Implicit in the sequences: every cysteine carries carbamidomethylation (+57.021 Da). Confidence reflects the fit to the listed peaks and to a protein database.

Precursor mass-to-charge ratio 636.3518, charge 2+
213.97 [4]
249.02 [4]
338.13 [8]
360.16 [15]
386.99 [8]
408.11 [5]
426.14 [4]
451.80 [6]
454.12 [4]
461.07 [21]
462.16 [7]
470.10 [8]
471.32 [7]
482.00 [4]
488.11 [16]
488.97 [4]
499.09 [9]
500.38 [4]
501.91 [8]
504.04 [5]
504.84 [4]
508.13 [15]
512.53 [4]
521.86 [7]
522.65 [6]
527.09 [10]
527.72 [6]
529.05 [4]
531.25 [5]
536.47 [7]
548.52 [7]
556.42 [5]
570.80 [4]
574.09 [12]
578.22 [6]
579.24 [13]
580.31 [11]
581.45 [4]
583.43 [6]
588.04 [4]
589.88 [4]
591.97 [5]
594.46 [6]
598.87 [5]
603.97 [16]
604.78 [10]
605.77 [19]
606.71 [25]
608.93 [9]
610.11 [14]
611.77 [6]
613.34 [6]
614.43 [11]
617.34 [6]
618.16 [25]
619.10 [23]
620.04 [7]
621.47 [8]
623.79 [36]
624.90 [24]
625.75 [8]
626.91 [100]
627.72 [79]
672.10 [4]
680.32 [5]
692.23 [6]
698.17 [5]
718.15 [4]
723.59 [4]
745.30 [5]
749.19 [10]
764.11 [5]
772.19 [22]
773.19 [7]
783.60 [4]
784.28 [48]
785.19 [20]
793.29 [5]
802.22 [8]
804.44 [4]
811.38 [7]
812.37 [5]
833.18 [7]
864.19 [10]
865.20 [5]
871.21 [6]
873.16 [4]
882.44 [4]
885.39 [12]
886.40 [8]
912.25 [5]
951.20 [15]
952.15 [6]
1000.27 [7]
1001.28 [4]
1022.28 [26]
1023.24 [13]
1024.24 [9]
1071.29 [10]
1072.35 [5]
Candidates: {"LSADTPLLTGQR": "secure"}
Modifications: none; Formula: C54H94N16O19; Monoisotopic mass: 1270.6881 Da; Error: +0.7 ppm; Intensity explained: 30%; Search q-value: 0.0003; Protein match: V-type proton ATPase catalytic subunit A (KP509_37G042600, A0A8T2Q8K7); Residues: 223-234; Order not fixed by the main ion series: L1-S2, A3-D4, P6-L7, G10-R12
Peak annotations: y3 360.16, y4 461.07, y5 574.09, y7 784.28, y8 885.39, y10 1071.29, b4 386.99, b5 488.11, b7 698.17, b8 811.38, b9 912.25, b5-H2O 470.10, b7-H2O 680.32, b8-H2O 793.29, precursor-H2O++ 626.91, y4 M+1 462.16, b5 M+1 488.97, y7 M+1 785.19, b8 M+1 812.37, y8 M+1 886.40, y10 M+1 1072.35

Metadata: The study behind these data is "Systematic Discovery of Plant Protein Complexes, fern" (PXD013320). The sample material stems from Ceratopteris richardii. The sample: run type: fraction series; material: frond extract; extract: native extract, size exclusion chromatography. The digest was prepared with trypsin. MS instrument: Orbitrap Fusion. Fragment m/z values are accurate only to about 0.5.